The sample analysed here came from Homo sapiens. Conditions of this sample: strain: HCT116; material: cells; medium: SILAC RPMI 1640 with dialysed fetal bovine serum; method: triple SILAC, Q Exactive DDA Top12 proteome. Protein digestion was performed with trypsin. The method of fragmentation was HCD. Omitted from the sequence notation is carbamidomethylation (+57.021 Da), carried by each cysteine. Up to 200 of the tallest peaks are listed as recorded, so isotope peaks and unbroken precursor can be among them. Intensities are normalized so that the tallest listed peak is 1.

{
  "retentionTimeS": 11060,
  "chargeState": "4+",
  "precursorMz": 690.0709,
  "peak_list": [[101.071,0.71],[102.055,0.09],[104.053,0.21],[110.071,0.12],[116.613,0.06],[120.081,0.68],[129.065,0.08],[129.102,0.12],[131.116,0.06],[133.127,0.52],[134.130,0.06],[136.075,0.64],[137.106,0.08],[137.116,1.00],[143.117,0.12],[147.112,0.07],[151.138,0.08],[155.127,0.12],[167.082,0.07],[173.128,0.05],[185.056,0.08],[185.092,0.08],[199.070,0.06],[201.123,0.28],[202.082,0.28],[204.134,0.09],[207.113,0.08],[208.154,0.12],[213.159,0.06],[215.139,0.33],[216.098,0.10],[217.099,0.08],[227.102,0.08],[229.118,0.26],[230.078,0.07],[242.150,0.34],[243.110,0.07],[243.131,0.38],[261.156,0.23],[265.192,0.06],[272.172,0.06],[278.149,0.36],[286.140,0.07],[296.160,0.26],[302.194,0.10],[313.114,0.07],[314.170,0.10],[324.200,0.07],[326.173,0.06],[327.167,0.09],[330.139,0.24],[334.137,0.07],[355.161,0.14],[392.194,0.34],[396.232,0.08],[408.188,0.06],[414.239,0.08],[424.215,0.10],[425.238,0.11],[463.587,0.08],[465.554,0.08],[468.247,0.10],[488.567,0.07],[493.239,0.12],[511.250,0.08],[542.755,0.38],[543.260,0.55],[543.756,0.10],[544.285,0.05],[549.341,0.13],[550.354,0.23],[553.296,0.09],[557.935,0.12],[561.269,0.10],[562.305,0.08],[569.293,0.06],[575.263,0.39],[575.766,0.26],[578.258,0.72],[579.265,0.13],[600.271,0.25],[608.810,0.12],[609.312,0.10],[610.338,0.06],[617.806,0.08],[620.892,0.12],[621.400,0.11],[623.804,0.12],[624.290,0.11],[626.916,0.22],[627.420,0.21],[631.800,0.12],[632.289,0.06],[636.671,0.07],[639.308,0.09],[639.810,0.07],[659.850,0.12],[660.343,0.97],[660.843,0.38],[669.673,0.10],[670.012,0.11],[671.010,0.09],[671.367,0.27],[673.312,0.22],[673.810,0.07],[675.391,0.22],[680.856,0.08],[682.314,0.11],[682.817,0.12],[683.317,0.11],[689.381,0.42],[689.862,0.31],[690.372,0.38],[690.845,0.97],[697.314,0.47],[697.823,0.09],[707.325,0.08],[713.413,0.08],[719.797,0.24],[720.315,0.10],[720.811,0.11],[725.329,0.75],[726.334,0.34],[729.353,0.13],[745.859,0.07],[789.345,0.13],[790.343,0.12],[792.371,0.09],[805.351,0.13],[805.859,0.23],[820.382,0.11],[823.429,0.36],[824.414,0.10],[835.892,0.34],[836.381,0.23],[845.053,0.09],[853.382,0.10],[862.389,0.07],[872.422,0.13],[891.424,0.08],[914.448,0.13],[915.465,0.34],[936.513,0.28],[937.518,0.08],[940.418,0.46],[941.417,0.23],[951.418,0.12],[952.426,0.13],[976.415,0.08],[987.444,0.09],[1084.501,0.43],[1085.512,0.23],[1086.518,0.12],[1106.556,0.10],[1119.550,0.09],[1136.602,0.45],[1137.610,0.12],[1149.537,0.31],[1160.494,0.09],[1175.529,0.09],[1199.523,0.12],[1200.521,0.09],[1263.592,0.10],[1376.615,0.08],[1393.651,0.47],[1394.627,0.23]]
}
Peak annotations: immonium Q = 101.071, immonium E = 102.055, immonium M = 104.053, immonium H = 110.071, immonium F = 120.081, y1-H2O = 129.102, y1 = 147.112, b2-NH3 = 185.056, b2 = 202.082, y2 = 204.134, y3 = 261.156, int(PPT-H2O) = 278.149, int(PPT) = 296.160, b3-NH3 = 313.114, int(PTQ) = 327.167, b3 = 330.139, int(FGE) = 334.137, y4 = 392.194, int(PPTQ) = 424.215, int(PPTQS) = 511.250, b11^2+ = 575.263, b11^2+ 13C = 575.766, y6 = 578.258, y6 13C = 579.265, b12^2+ = 631.800, int(PPTQSQ) = 639.308, y13-H2O^2+ = 673.312, y13-H2O^2+ 13C = 673.810, y13^2+ = 682.314, y13^2+ 13C = 682.817, y13^2+ 13C2 = 683.317, b13^2+ = 697.314, y7-H2O = 707.325, y7 = 725.329, y7 13C = 726.334, b14^2+ = 745.859, b16-H2O^2+ = 835.892, b16-NH3^2+ = 836.381, y8 = 853.382, y9 = 940.418, y9 13C = 941.417, b18^2+ = 952.426, b11 = 1149.537, b13-NH3 = 1376.615, b13 = 1393.651
Sequence: SNQLFNGHGGHIMPPTQSQFGEMGGK at M+1 (85%); alternatively SNQLFNGHGGHIMPPTQ(deam)SQFGEMGGK (5%)
Either deamidation, or the instrument picked a heavier isotope.
Modified residues: none | Matched intensity: 34% | Source protein: Eukaryotic translation initiation factor 4 gamma 2 (EIF4G2, P78344) | Position in protein: 403-428 | Species: Homo sapiens | Stretches of unproven order: S1-N2, L4-H11, P15-Q17, G21-E22